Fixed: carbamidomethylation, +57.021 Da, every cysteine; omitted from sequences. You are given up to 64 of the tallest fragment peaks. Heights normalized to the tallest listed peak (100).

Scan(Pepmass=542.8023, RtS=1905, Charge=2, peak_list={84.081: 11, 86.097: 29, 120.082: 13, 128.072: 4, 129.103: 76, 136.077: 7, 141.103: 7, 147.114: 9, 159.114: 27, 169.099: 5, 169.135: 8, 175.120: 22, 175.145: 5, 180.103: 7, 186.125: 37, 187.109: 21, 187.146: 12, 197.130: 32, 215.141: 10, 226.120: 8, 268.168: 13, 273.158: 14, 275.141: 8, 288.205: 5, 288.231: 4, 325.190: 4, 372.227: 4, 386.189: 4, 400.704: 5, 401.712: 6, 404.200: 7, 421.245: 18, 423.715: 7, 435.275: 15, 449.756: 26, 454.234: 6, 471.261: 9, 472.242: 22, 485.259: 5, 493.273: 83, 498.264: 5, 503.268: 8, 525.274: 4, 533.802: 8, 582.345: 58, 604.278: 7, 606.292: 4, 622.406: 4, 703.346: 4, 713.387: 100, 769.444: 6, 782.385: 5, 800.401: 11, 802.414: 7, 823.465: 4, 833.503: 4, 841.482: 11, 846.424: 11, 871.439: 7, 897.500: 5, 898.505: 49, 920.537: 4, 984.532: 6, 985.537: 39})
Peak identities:
  175.12 y1 +R
  288.21 y2 +L
  435.28 y3 +F
  582.35 y4 +F
  713.39 y5 +M
  841.48 y6 +K
  421.25 y6^2
  898.51 y7 +G
  449.76 y7^2
  985.54 y8 +S
  493.27 y8^2
  187.11 b2 +VS
  372.23 b4 +GK
  503.27 b5 +M
  169.10 b2-H2O
  226.12 b3-H2O
  485.26 b5-H2O
  159.11 a2
  533.80 parent-H2O^2
  186.13 int. GK
  273.16 int. SGK
  404.20 int. SGKM
  84.08 imm. K-NH3
  86.10 imm. L/I
  120.08 imm. F
Leading candidate: VSGKMFFLR
How sure: almost certain
Could also be: none
Modified residues: none; Calculated monoisotopic mass: 1083.5899 Da; Backbone bonds with an ion: 8 of 8; Precursor neutral mass: 1083.590 Da

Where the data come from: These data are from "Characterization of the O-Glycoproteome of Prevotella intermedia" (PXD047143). Derived from Prevotella intermedia ATCC 25611 = DSM 20706. Conditions of this sample: strain: ATCC 25611. Digestion of the proteins employed trypsin. Spectrometer: Orbitrap Fusion Lumos.